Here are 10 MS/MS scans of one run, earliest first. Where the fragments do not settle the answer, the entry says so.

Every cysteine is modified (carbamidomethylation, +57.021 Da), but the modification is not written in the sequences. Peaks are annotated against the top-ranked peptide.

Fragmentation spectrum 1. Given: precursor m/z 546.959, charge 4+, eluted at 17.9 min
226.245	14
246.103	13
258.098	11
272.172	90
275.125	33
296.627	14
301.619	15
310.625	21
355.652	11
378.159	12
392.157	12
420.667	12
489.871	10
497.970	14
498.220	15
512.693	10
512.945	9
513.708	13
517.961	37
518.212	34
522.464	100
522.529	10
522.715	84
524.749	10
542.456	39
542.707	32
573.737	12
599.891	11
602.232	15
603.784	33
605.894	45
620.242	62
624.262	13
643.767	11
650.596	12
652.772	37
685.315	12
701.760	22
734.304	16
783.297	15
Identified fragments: 522.464 is precursor-H3PO4 4+, 272.172 is y2, 522.715 is precursor-H3PO4 4+ 13C, 620.242 is b5, 542.456 is precursor-H2O 4+, 652.772 is y11-H3PO4 2+, 275.125 is b2, 542.707 is precursor-NH3 4+, 701.760 is y11 2+, 310.625 is b5 2+, 734.304 is y12-H3PO4 2+, 783.297 is b6, 602.232 is b5-H2O, 301.619 is b5-H2O 2+, 246.103 is b4 2+, 624.262 is y10-H3PO4 2+, 392.157 is b6 2+, 420.667 is b7 2+, 573.737 is y9-H3PO4 2+, 355.652 is y5 2+, 522.529 is y12 3+, 512.693 is y16 4+, 512.945 is y16 4+ 13C
Possible sequences:
1) HHESEYGTTHS[Phospho]EDRS[Phospho]PR [toss-up]
2) HHESEYGTT[Phospho]HSEDRS[Phospho]PR [toss-up]
3) HHESEYGT[Phospho]THSEDRS[Phospho]PR [long shot]
Localization is not certain.

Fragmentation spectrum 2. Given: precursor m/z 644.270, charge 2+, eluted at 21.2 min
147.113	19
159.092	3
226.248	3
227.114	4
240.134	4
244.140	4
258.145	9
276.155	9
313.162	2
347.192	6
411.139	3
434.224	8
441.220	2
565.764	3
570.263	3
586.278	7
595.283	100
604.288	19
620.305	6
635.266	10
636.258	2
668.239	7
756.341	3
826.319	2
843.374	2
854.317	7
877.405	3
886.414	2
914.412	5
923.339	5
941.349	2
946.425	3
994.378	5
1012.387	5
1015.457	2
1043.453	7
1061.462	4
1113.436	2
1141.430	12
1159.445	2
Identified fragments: 595.283 is precursor-H3PO4 2+, 147.113 is y1, 1141.430 is b9, 635.266 is precursor-H2O 2+, 276.155 is y2, 258.145 is y2-H2O, 434.224 is y4, 1043.453 is b9-H3PO4, 668.239 is b5, 854.317 is b6, 620.305 is y5, 347.192 is y3, 914.412 is b8-H3PO4, 923.339 is b7-H2O, 1012.387 is b8, 994.378 is b8-H2O, 227.114 is b2-NH3, 244.140 is b2, 946.425 is y8-H3PO4, 159.092 is imm W, 756.341 is b6-H3PO4, 411.139 is b3, 877.405 is y7, 570.263 is b5-H3PO4, 941.349 is b7, 843.374 is b7-H3PO4, 441.220 is b4-H3PO4, 313.162 is b3-H3PO4, 826.319 is a6, 1113.436 is a9
Possible sequences:
1) SRS[Phospho]QEWSAEK [near certain]
Share of listed intensity explained: 85%
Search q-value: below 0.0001

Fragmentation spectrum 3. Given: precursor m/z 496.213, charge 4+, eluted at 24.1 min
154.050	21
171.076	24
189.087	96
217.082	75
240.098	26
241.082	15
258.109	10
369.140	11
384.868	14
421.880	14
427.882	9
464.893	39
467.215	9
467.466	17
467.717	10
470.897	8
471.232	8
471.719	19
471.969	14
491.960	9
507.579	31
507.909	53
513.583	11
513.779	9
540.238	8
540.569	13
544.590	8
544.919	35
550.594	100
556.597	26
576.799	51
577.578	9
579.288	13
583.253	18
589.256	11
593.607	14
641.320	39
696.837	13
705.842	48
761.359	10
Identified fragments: 189.087 is a2, 217.082 is b2, 576.799 is y10-H3PO4 2+, 705.842 is y12-H3PO4 2+, 641.320 is y11-H3PO4 2+, 471.719 is precursor-H3PO4 4+, 471.969 is precursor-H3PO4 4+ 13C, 579.288 is y5, 589.256 is y14 3+, 491.960 is precursor-NH3 4+, 513.779 is y8 2+
Possible sequences:
1) SEEQEEGS[Phospho]YRKPSYGR [very likely]
Share of listed intensity explained: 40%
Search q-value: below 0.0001

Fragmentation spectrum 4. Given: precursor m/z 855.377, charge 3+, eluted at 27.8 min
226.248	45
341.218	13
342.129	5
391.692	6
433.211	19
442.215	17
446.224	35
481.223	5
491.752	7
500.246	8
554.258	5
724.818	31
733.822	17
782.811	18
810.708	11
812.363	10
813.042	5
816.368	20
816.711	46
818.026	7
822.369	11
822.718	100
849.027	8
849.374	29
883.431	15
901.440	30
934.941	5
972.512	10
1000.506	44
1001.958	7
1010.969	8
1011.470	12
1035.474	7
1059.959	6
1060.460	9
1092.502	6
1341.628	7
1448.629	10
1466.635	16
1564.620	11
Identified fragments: 822.718 is precursor-H3PO4 3+, 1000.506 is b9, 446.224 is y4, 901.440 is b8, 849.374 is precursor-H2O 3+, 782.811 is y13 2+, 733.822 is y13-H3PO4 2+, 442.215 is b8-H2O 2+, 1466.635 is y13-H3PO4, 883.431 is b8-H2O, 1011.470 is b18-H3PO4 2+ 13C, 1564.620 is y13, 972.512 is a9, 812.363 is y21 3+, 1060.460 is b18 2+ 13C, 1010.969 is b18-H3PO4 2+, 500.246 is b4, 491.752 is b9-H2O 2+, 1341.628 is b12, 391.692 is b7-H2O 2+, 1059.959 is b18 2+, 342.129 is internal PED
Possible sequences:
1) ERVDQATTVPEDES[Phospho]SEHKPSDK [long shot]
2) ERVDQATTVPEDESS[Phospho]EHKPSDK [long shot]
Localization is not certain.

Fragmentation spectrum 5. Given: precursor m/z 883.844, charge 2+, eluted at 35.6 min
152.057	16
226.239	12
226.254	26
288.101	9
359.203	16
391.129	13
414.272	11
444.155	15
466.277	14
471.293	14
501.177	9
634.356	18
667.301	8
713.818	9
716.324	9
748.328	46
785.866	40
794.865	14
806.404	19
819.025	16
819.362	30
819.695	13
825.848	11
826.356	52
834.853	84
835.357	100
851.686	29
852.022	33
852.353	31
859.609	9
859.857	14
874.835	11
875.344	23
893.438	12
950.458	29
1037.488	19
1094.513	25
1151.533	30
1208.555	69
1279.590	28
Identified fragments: 835.357 is precursor-H3PO4 2+ 13C, 834.853 is precursor-H3PO4 2+, 875.344 is precursor-NH3 2+, 359.203 is y3, 874.835 is precursor-H2O 2+, 667.301 is y12-H3PO4 2+
Possible sequences:
1) GYDGADS[Phospho]PIRES[Phospho]PSR [long shot]
2) GYDGADS[Phospho]PLRES[Phospho]PSR [long shot]
These differ only by I and L, which have the same mass.

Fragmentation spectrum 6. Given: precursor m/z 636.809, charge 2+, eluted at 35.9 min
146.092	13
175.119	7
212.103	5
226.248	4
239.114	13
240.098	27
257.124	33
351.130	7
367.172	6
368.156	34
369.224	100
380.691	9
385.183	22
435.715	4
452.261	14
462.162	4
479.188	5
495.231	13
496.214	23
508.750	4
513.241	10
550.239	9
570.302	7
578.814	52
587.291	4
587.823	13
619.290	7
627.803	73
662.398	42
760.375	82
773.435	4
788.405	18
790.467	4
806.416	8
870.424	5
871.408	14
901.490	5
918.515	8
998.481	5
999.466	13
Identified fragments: 369.224 is y3, 760.375 is y6, 627.803 is precursor-H2O 2+, 662.398 is y6-H3PO4, 368.156 is b3-NH3, 257.124 is b2, 240.098 is b2-NH3, 496.214 is b4-NH3, 385.183 is b3, 452.261 is y4-H3PO4, 871.408 is y7-NH3, 495.231 is b4-H2O, 999.466 is y8-NH3, 587.823 is precursor-H3PO4 2+, 239.114 is b2-H2O, 513.241 is b4, 550.239 is y4, 380.691 is y6 2+, 806.416 is b7-H3PO4, 918.515 is y8-H3PO4, 175.119 is y1, 367.172 is b3-H2O, 870.424 is y7-H2O, 998.481 is y8-H2O, 508.750 is y8 2+, 435.715 is y7-H2O 2+
Possible sequences:
1) QQQQPLT[Phospho]PPR [near certain]
Share of listed intensity explained: 81%
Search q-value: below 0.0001

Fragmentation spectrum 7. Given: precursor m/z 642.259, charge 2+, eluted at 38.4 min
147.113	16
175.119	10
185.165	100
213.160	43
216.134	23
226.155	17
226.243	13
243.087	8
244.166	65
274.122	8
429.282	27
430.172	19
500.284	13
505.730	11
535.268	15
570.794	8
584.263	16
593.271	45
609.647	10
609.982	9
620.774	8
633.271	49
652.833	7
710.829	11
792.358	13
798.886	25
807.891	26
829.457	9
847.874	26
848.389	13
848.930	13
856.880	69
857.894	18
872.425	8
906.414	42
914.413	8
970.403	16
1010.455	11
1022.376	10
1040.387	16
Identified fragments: 593.271 is precursor-H3PO4 2+, 216.134 is b2, 970.403 is y8-H3PO4, 500.284 is y4, 175.119 is y1
Possible sequences:
1) SKS[Phospho]FSS[Phospho]PLDR [toss-up]
2) SKS[Phospho]FS[Phospho]SPLDR [long shot]
3) SKSFS[Phospho]S[Phospho]PLDR [long shot]
Localization is not certain.

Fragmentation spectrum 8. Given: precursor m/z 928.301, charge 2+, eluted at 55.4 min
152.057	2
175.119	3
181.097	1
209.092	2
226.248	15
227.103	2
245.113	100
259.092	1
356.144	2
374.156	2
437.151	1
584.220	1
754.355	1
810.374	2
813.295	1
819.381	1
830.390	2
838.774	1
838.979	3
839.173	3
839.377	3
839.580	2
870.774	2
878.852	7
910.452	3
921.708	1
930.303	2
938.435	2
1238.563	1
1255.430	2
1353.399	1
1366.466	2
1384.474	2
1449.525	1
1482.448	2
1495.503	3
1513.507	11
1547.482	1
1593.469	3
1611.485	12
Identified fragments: 245.113 is y2, 1611.485 is b14, 1513.507 is b14-H3PO4, 1593.469 is b14-H2O, 356.144 is y3-H2O, 1384.474 is b13-H3PO4, 1482.448 is b13, 1255.430 is b12-H3PO4, 227.103 is y2-H2O, 374.156 is y3, 930.303 is b9-CH4SO, 1547.482 is b14-CH4SO, 813.295 is b8, 259.092 is internal EE, 437.151 is b4, 1353.399 is b12, 584.220 is b5
Possible sequences:
1) MASM[Oxidation]FGGDT[Phospho]DDEEEPE [toss-up]
2) M[Oxidation]ASMFGGDT[Phospho]DDEEEPE [long shot]
Localization is not certain.

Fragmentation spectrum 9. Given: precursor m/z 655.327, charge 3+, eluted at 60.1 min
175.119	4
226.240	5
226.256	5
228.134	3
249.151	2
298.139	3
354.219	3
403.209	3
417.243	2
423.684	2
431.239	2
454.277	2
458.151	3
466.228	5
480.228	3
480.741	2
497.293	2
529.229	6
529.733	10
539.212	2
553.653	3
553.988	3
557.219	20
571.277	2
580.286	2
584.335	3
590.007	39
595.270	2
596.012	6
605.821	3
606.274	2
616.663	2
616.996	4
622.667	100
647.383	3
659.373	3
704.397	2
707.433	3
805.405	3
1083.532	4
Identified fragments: 622.667 is precursor-H3PO4 3+, 557.219 is b4-NH3, 175.119 is y1, 707.433 is y6-H3PO4, 354.219 is y6-H3PO4 2+, 805.405 is y6, 298.139 is y4 2+, 403.209 is y6 2+, 480.228 is b8 2+, 497.293 is y4-H3PO4, 595.270 is y4, 571.277 is b10-H2O 2+, 249.151 is y4-H3PO4 2+, 423.684 is b7 2+, 580.286 is b10 2+, 454.277 is y8-H3PO4 2+, 431.239 is b8-H3PO4 2+
Possible sequences:
1) HRLS[Phospho]SQGLLSPIPS[Phospho]RR [toss-up]
2) HRLSS[Phospho]QGLLSPIPS[Phospho]RR [toss-up]
Localization is not certain.

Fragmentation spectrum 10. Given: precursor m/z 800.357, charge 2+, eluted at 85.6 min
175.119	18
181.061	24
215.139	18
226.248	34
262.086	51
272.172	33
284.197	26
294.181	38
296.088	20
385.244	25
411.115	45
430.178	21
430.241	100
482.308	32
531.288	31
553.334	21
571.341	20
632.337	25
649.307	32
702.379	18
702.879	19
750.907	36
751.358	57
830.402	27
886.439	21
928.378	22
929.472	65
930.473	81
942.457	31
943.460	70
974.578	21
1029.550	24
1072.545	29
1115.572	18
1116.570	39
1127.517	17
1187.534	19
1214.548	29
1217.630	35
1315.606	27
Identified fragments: 751.358 is precursor-H3PO4 2+, 262.086 is b2, 272.172 is y2, 649.307 is y5, 482.308 is y4, 1072.545 is y9, 430.178 is b4-H3PO4, 974.578 is y9-H3PO4, 175.119 is y1
Possible sequences:
1) NM[Oxidation]VS[Phospho]PNLVS[Phospho]PLPR [near certain]
Share of listed intensity explained: 22%
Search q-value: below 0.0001

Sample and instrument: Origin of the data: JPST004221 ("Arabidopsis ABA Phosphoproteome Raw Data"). Source species: Arabidopsis thaliana. Sample details: strain: Col-0; genotype: wild type; material: root; treatment: abscisic acid (ABA); dose: 50 µM; time: 0 min; extract: phosphopeptide enrichment (HAMMOC). enzyme=trypsin. Note that the data were acquired on Q Exactive with HCD fragmentation.